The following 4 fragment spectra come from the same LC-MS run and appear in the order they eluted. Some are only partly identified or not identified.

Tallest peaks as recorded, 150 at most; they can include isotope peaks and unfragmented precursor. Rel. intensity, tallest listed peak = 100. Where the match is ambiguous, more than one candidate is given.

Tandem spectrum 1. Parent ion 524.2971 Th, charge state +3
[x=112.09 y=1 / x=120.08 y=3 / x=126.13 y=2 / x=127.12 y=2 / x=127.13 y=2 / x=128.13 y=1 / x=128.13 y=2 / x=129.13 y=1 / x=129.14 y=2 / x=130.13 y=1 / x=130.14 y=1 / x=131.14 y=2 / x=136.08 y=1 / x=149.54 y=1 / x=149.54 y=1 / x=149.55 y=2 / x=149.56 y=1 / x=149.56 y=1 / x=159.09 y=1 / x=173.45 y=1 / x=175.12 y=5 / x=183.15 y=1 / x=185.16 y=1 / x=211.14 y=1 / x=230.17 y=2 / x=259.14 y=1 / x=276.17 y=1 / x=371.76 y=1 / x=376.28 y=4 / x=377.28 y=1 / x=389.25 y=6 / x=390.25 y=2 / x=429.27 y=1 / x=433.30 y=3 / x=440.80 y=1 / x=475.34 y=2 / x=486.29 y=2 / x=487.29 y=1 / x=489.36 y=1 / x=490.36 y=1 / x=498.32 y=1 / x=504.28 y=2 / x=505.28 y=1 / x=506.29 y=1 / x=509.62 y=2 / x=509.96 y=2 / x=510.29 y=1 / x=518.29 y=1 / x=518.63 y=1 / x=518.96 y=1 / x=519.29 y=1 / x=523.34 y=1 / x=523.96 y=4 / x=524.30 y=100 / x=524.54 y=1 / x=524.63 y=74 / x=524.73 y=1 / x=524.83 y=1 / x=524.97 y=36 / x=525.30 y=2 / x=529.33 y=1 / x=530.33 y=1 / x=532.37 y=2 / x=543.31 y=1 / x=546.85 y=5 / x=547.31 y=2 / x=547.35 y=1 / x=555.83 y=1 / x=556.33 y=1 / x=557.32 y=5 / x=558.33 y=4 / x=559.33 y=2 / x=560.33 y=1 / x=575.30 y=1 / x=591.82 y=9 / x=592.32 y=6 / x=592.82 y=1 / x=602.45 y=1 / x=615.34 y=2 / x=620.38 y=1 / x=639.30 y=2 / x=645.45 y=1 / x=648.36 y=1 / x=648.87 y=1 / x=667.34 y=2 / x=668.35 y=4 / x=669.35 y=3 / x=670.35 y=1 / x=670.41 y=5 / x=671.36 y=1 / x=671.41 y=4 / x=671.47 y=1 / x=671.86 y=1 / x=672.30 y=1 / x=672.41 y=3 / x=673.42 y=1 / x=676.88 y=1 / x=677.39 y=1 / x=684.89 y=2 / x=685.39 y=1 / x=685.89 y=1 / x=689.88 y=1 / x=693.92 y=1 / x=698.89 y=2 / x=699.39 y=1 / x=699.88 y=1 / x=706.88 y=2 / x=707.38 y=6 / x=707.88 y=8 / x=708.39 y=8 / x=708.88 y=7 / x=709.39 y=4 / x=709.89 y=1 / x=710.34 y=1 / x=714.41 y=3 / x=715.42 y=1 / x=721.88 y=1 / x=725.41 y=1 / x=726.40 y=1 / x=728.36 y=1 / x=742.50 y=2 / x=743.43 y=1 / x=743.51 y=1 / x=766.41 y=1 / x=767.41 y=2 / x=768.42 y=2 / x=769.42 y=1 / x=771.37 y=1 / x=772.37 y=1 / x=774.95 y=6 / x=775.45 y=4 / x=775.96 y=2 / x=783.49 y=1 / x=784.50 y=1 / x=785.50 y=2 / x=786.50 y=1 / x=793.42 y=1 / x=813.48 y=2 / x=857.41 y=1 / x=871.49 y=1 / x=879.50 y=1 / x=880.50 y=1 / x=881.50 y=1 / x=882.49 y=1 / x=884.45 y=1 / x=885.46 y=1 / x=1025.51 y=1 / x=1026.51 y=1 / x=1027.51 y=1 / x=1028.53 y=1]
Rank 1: no peptide assigned
Observed mass: 1569.869 Da

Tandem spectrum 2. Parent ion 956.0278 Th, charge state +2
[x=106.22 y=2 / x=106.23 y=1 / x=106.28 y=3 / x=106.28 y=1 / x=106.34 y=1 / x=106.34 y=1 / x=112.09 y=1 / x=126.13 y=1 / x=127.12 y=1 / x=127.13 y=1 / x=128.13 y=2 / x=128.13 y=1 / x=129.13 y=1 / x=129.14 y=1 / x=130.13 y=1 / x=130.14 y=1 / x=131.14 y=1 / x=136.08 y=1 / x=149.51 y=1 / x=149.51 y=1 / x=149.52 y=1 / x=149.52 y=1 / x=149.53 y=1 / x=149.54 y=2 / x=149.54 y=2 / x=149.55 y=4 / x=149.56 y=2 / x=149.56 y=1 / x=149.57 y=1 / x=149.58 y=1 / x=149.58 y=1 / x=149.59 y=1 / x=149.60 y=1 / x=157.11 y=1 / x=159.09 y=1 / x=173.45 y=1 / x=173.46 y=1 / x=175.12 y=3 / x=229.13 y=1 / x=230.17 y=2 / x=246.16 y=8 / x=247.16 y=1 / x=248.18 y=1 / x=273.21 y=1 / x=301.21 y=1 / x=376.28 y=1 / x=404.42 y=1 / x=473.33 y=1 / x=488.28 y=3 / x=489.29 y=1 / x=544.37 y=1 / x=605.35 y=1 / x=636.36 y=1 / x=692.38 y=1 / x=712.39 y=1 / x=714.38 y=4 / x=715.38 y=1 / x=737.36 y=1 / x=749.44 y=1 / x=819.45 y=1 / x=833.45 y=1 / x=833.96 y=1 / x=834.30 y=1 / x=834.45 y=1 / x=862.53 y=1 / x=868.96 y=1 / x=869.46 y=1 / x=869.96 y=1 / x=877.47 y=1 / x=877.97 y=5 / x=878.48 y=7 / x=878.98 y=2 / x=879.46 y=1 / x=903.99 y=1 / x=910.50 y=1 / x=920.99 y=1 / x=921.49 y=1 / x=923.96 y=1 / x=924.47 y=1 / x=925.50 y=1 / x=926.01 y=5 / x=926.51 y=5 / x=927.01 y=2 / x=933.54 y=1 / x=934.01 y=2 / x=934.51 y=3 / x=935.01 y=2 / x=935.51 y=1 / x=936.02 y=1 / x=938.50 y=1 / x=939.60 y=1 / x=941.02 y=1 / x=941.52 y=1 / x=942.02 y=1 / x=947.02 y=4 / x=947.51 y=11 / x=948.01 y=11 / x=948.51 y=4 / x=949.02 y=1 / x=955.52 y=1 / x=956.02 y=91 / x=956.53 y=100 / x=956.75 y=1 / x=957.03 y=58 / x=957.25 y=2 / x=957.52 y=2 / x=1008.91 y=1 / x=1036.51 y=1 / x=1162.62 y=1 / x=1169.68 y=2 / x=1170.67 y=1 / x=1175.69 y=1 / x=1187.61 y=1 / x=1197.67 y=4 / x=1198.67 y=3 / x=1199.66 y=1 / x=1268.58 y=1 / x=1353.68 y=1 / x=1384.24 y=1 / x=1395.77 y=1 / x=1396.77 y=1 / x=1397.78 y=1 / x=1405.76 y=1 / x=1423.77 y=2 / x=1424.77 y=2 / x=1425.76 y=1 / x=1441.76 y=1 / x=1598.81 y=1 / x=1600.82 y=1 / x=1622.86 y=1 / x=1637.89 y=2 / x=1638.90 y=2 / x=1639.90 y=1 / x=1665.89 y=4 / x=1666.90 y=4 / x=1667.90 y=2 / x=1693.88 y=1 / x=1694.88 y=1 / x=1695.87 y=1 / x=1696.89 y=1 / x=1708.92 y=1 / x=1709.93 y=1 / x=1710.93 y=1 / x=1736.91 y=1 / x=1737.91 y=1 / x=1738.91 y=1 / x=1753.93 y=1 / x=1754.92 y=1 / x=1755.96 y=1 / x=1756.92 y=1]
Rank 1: [TMT6plex]-ATSFLLALEPELEAR and a sodium ion in place of a proton (+21.982 Da), position not fixed by the fragments - probable
Observed mass: 1910.041 Da
Assignments: y1 (175.12), y2 (246.16), y4 (488.28), y6 (714.38), y10 (1162.62), b1 (301.21), b4 (636.36), b5 (749.44), b6 (862.53), b9 (1197.67), b11 (1423.77), b13 (1665.89), y1-H2O (157.11), y2-NH3 (229.13), b11-H2O (1405.76), a1 (273.21), a9 (1169.68), a11 (1395.77), a13 (1637.89), precursor-H2O^2 (947.02), precursor-NH3^2 (947.51), precursor^2 (956.02), imm. R-NH3 (112.09), whole tag (230.17), tag reporter (126.13), tag reporter (127.12), tag reporter (127.13), tag reporter (128.13), tag reporter (128.13), tag reporter (129.13), tag reporter (129.14), tag reporter (130.13), tag reporter (130.14), tag reporter (131.14), y2 M+1 (247.16), y4 M+1 (489.29), y6 M+1 (715.38), precursor-NH3^2 M+1 (948.01), precursor-NH3^2 M+2 (948.51), precursor-NH3^2 M+3 (949.02), precursor^2 M+1 (956.53), precursor^2 M+2 (957.03), precursor^2 M+3 (957.52), b9 M+1 (1198.67), a11 M+1 (1396.77), a11 M+2 (1397.78), b11 M+1 (1424.77), b11 M+2 (1425.76), a13 M+1 (1638.90), a13 M+2 (1639.90), b13 M+1 (1666.90), b13 M+2 (1667.90)

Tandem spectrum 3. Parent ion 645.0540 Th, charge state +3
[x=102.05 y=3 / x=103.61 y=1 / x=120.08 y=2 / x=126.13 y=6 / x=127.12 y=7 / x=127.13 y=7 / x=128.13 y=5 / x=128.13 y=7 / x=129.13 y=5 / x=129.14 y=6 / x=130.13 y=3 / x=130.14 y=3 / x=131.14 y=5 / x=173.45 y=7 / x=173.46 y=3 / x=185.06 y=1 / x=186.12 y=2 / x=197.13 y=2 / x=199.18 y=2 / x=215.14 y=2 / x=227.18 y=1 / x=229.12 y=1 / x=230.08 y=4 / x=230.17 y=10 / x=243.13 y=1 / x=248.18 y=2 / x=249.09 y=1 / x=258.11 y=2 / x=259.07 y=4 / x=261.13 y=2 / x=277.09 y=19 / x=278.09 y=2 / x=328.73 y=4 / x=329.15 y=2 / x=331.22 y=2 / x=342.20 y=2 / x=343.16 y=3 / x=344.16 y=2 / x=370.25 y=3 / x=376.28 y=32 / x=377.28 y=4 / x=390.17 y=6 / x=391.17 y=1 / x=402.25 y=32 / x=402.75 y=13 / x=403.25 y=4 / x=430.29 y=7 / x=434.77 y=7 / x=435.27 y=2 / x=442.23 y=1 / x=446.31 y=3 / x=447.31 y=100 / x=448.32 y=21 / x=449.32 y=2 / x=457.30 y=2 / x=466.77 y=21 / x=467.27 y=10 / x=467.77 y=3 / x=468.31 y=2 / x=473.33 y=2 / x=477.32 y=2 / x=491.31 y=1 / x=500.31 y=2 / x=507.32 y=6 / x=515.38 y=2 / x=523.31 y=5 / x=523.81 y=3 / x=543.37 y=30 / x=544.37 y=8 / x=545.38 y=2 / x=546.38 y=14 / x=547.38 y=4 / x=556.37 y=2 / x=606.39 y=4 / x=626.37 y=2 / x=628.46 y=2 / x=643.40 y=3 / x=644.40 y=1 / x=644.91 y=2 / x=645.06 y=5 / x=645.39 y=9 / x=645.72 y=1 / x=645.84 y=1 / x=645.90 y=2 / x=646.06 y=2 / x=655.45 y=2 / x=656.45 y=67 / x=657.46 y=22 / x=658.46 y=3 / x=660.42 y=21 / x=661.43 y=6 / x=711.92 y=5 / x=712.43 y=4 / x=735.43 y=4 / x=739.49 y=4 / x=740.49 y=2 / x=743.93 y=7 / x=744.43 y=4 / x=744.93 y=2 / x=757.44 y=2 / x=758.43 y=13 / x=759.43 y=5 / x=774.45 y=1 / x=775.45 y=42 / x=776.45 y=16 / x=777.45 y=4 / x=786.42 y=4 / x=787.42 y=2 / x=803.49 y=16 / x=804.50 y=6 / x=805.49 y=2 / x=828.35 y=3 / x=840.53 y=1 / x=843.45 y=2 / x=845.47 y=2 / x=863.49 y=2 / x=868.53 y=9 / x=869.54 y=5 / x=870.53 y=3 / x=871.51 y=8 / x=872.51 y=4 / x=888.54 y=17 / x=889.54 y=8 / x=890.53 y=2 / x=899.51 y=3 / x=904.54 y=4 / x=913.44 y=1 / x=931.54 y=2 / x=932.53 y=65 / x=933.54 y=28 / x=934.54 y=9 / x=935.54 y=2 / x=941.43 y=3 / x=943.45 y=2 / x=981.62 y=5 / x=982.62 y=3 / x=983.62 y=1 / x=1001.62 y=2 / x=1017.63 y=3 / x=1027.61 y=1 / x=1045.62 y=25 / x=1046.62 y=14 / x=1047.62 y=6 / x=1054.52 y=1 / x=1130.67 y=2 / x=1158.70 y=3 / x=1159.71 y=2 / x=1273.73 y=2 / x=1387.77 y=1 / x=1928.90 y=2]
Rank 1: [TMT6plex]-TVLIM[Oxidation]ELIN[Deamidated]NVAK[TMT6plex] - confident
Theoretical neutral mass: 1932.1371 Da
Observed mass: 1932.140 Da
Order not shown by the fragments: none
Assignments: y1 (376.28), y2 (447.31), y3 (546.38), y4 (660.42), y5 (775.45), y6 (888.54), y7 (1001.62), y8 (1130.67), b1 (331.22), b2 (430.29), b3 (543.37), b4 (656.45), b5 (803.49), b6 (932.53), b7 (1045.62), b8 (1158.70), b9 (1273.73), b10 (1387.77), y4-NH3 (643.40), y5-NH3 (758.43), y6-NH3 (871.51), y11-NH3^2 (743.93), b5-CH4SO (739.49), b6-CH4SO (868.53), b7-CH4SO (981.62), b7-H2O (1027.61), a3 (515.38), a4 (628.46), a6 (904.54), a7 (1017.63), int LI-CO (199.18), int EL-CO (215.14), int LI (227.18), int IN[Deamidated] (229.12), int N[Deamidated]N (230.08), int EL (243.13), int M[Oxidation]E-CO (249.09), int M[Oxidation]E-H2O (259.07), int IM[Oxidation] (261.13), int M[Oxidation]E (277.09), int N[Deamidated]NV (329.15), int LIN[Deamidated] (342.20), int IN[Deamidated]N (343.16), int IM[Oxidation]E (390.17), int IN[Deamidated]NV (442.23), imm. E (102.05), whole tag (230.17), tag reporter (126.13), tag reporter (127.12), tag reporter (127.13), tag reporter (128.13), tag reporter (128.13), tag reporter (129.13), tag reporter (129.14), tag reporter (130.13), tag reporter (130.14), tag reporter (131.14), int M[Oxidation]E M+1 (278.09), y1 M+1 (377.28), int IM[Oxidation]E M+1 (391.17), y2 M+1 (448.32), y2 M+2 (449.32), b3 M+1 (544.37), b3 M+2 (545.38), y3 M+1 (547.38), y4-NH3 M+1 (644.40), b4 M+1 (657.46), b4 M+2 (658.46), y4 M+1 (661.43), b5-CH4SO M+1 (740.49), y11-NH3^2 M+1 (744.43), y11-NH3^2 M+2 (744.93), y5-NH3 M+1 (759.43), y5 M+1 (776.45), y5 M+2 (777.45), b5 M+1 (804.50), b5 M+2 (805.49), b6-CH4SO M+1 (869.54), y6-NH3 M+1 (872.51), y6 M+1 (889.54), b6 M+1 (933.54), b6 M+2 (934.54), b6 M+3 (935.54), b7-CH4SO M+1 (982.62), b7-CH4SO M+2 (983.62), b7 M+1 (1046.62), b7 M+2 (1047.62), b8 M+1 (1159.71)

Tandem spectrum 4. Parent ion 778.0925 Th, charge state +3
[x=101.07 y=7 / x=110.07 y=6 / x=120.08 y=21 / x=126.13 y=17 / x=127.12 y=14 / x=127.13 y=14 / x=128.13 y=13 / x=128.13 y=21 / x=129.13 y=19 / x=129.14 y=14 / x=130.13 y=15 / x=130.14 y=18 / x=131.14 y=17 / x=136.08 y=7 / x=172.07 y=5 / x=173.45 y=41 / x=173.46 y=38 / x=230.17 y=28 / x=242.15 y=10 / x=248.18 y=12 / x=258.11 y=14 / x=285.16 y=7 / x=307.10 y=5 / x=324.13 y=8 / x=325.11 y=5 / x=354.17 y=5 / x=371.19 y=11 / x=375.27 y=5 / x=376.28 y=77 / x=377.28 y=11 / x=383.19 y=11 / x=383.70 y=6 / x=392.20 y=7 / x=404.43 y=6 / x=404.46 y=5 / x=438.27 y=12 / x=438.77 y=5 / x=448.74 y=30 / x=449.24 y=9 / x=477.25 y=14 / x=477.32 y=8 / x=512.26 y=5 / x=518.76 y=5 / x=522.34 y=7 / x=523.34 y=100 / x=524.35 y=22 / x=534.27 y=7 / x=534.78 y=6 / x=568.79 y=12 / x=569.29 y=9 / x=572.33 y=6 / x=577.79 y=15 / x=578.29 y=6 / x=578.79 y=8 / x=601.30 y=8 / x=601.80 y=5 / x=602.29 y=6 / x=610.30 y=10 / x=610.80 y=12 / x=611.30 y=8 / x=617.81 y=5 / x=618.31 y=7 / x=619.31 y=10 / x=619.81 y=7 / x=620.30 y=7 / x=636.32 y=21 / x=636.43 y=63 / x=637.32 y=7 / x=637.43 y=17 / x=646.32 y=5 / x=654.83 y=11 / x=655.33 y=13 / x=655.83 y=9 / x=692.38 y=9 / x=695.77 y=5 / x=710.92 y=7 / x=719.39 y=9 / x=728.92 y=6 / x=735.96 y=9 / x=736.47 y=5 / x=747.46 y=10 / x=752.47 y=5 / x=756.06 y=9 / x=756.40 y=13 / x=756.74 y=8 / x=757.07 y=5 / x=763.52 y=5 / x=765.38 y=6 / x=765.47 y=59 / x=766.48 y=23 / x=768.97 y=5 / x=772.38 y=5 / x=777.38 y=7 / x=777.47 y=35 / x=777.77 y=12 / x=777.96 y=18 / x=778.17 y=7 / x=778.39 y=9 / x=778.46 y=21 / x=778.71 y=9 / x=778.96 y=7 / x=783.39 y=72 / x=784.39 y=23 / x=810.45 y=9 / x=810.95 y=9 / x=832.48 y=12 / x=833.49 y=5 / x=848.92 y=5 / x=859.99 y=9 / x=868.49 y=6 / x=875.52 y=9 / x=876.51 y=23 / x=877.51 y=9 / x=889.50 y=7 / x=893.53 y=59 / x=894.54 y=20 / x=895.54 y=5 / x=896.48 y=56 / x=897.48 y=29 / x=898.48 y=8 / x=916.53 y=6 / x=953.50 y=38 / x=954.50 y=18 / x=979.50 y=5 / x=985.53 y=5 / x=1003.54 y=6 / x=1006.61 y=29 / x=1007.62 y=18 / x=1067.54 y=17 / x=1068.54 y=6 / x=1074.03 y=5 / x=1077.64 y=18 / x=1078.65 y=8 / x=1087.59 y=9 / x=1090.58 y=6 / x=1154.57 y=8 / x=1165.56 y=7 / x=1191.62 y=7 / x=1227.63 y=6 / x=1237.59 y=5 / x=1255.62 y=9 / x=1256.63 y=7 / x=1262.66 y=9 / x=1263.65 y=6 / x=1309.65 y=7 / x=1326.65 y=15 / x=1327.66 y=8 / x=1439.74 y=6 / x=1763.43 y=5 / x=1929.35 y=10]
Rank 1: [TMT6plex]-M[Oxidation]ASTFIGNSTAIQELFK[TMT6plex] - unlikely; alternatively [TMT6plex]-MSSTFIGNSTAIQELFK[TMT6plex] - unlikely; alternatively [TMT6plex]-M[Oxidation]SATFIGNSTAIQELFK[TMT6plex] - unlikely
Observed mass: 2331.256 Da
Assignments under the best match: y1 (376.28), y2 (523.34), y3 (636.43), y4 (765.47), y5 (893.53), y6 (1006.61), y7 (1077.64), b4 (636.32), b5 (783.39), b6 (896.48), b7 (953.50), b8 (1067.54), b9 (1154.57), b10 (1255.62), b11 (1326.65), b12 (1439.74), y4-H2O (747.46), y5-H2O (875.52), y5-NH3 (876.51), y5-H2O^2 (438.27), b4-H2O (618.31), b5-CH4SO (719.39), b5-H2O (765.38), b6-CH4SO (832.48), b8-CH4SO (1003.54), b9-CH4SO (1090.58), b10-CH4SO (1191.62), b11-CH4SO (1262.66), a10 (1227.63), int GN (172.07), int IQ (242.15), int QE (258.11), int IGN (285.16), int IQE (371.19), int STFI (449.24), imm. Q (101.07), imm. F (120.08), whole tag (230.17), tag reporter (126.13), tag reporter (127.12), tag reporter (127.13), tag reporter (128.13), tag reporter (128.13), tag reporter (129.13), tag reporter (129.14), tag reporter (130.13), tag reporter (130.14), tag reporter (131.14), y1 M+1 (377.28), y5-H2O^2 M+1 (438.77), y2 M+1 (524.35), b4 M+1 (637.32), y3 M+1 (637.43), y4 M+1 (766.48), b5 M+1 (784.39), b6-CH4SO M+1 (833.49), y5-NH3 M+1 (877.51), y5 M+1 (894.54), y5 M+2 (895.54), b6 M+1 (897.48), b6 M+2 (898.48), b7 M+1 (954.50), y6 M+1 (1007.62), b8 M+1 (1068.54), y7 M+1 (1078.65), b10 M+1 (1256.63), b11 M+1 (1327.66)

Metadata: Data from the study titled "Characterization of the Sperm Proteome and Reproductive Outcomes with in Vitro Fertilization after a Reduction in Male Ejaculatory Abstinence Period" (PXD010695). The biological material was derived from Homo sapiens. Experimental condition: material: sperm from semen; clinical group: normal. Digestion of the proteins employed trypsin. Peptides were fragmented with HCD and the spectra were recorded on Orbitrap Fusion.